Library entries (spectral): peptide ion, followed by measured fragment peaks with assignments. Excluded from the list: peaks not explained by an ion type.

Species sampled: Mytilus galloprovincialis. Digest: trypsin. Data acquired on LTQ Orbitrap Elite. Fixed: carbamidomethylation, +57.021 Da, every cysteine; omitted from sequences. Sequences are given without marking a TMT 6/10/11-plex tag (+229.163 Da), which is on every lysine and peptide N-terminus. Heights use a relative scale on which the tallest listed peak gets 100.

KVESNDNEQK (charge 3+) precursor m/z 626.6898
230.170  100 whole tag | 376.276  37 y1 | 487.306  10 y2-NH3 | 504.334  33 y2 |
587.427  21 b1 | 615.361  8 y3-H2O | 633.377  22 y3 | 686.492  10 b2 |
730.391  9 y4-NH3 | 747.419  37 y4 | 815.532  7 b3 | 862.448  12 y5 |
976.490  16 y6 | 1016.596  5 b5 | 1063.509  24 y7 | 1131.626  15 b6 |
1192.545  12 y8 | 1273.640  6 y9-H2O | 1291.635  19 y9 | 1374.716  7 b8
Probability correct: 99%